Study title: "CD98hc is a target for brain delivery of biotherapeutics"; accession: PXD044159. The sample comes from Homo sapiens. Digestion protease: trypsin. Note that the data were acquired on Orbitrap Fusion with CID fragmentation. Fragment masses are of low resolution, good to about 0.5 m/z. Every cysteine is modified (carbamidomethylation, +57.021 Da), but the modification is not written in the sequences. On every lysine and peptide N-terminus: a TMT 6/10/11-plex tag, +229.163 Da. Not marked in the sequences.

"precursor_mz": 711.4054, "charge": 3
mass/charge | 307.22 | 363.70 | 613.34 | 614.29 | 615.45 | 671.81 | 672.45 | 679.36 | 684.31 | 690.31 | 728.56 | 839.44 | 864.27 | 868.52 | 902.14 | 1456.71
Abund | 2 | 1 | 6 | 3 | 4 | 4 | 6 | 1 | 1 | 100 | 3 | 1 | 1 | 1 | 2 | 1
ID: none found
Observed mass: 2131.194 Da